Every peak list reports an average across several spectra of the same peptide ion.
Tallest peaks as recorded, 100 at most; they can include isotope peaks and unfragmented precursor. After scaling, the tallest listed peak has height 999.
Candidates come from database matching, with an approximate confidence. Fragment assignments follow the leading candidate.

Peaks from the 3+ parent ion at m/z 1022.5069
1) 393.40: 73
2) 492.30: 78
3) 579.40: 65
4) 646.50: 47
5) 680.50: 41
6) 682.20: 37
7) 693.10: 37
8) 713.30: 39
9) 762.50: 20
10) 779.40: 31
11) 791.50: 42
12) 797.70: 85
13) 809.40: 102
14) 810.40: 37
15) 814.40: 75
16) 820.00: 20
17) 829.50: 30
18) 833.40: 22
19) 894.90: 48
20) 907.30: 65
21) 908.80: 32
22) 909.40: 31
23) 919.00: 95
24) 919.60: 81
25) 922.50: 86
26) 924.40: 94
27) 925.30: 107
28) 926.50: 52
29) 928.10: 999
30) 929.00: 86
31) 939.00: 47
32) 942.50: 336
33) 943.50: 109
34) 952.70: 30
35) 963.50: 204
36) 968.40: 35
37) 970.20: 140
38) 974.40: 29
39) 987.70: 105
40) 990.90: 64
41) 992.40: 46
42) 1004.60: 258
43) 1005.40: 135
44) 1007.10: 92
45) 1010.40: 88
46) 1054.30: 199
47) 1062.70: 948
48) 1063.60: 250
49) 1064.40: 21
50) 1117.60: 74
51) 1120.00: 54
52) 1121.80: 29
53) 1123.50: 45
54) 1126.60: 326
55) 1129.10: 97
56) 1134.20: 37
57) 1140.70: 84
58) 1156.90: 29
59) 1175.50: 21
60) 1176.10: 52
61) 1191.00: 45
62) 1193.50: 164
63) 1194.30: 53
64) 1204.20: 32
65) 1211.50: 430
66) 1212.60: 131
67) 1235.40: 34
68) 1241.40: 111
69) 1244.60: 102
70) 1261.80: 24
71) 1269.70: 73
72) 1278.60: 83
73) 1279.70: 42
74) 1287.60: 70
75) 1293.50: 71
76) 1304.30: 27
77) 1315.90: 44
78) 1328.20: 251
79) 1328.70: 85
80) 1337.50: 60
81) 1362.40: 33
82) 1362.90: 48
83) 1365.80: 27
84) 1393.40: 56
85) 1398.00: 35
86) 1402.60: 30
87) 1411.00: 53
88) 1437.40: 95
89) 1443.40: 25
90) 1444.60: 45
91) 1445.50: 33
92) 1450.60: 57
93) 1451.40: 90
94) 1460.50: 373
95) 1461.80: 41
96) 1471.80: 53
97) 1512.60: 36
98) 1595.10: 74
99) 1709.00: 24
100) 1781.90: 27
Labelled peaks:
| m/z | ion |
|---|---|
| 393.40 | y3 +FVK |
| 492.30 | y4 +V |
| 579.40 | y5 +S |
| 680.50 | y6 +T |
| 809.40 | y7 +E |
| 922.50 | y8 +L |
| 1278.60 | y11 +NEL |
| 1365.80 | y12 +S |
| 797.70 | y14++ +TQ |
| 928.10 | y16++ +PY |
| 963.50 | y17++ +A |
| 1062.70 | y19++ +PT |
| 1126.60 | y20++ +Q |
| 1241.40 | y22++ +TQ |
| 1362.90 | y24++ +DQ |
| 814.40 | b8 |
| 1140.70 | b11 +QPT |
| 1211.50 | b12 +A |
| 1471.80 | b14 +PY |
| 1129.10 | b21++ |
| 1287.60 | b24++ +ETS |
| 1460.50 | b27++ +VFV |
| 919.00 | y16-H2O++ |
| 924.40 | b9-H2O |
| 925.30 | b9-NH3 |
| 1123.50 | b11-NH3 |
| 1007.10 | b19-H2O++ |
| 1328.20 | b25-H2O++ |
| 1451.40 | b27-H2O++ |
| 942.50 | b9 or b18-H2O++ |
| 1193.50 | b22++ or b12-H2O |
| 810.40 | y7 M+1 |
| 1212.60 | b12 M+1 |
| 1279.70 | y11 M+1 |
Candidate: GVNADQTQQPTAPYTQSNELLETSVFVK
Match confidence: 99%
Mods: none
Molecular formula: C133H209N35O48
Intensity explained: 60%
Order not fixed by the main ion series: G1-A4, D5-Q6, T7-Q8, P10-T11, P13-Y14, T15-Q16, N18-L20, F26-V27

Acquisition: Organism: Schizosaccharomyces pombe. Fragmentation was done with CID. Low-resolution MS/MS; allow 0.5 m/z on fragment masses.